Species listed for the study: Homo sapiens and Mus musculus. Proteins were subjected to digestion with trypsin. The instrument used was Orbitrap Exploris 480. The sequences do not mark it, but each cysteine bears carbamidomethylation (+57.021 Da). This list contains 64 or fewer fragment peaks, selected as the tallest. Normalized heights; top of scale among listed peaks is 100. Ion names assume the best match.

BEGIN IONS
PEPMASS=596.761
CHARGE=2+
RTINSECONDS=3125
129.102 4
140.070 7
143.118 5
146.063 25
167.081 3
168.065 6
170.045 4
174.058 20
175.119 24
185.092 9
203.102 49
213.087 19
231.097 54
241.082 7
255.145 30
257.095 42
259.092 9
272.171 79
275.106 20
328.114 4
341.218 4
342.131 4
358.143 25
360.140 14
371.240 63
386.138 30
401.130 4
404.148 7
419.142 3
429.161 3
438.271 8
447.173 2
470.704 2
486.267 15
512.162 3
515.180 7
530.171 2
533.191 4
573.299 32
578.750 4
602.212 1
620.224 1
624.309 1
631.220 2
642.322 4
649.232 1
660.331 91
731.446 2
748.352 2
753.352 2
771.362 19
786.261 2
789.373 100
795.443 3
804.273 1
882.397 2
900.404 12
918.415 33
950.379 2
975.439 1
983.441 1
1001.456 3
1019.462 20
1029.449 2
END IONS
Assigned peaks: 146.063: a1+, 174.058: b1+, 175.119: y1+, 203.102: TE-CO internal, 213.087: TE-H2O internal, 231.097: TE internal, 241.082: EE-H2O internal, 255.145: y2-NH3+, 257.095: b2-H2O+, 259.092: EE internal, 272.171: y2+, 275.106: b2+, 342.131: TEE-H2O internal, 360.140: TEE internal, 371.240: y3+, 386.138: b3-H2O+, 404.148: b3+, 419.142: ESSD internal, 447.173: TEES internal, 486.267: y4+, 515.180: b4-H2O+, 533.191: b4+, 573.299: y5+, 602.212: b5-H2O+, 620.224: b5+, 642.322: y6-H2O+, 660.331: y6+, 771.362: y7-H2O+, 789.373: y7+, 804.273: b7-H2O+, 900.404: y8-H2O+, 918.415: y8+, 1001.456: y9-H2O+, 1019.462: y9+
Proposed peptide: [Acetyl]-MTEESSDVPR
Match probability: 0.99
Runners-up: -
Matched intensity: 87%
Bond coverage: 9 of 9
Organism: Homo sapiens
Residues the ladder does not order: none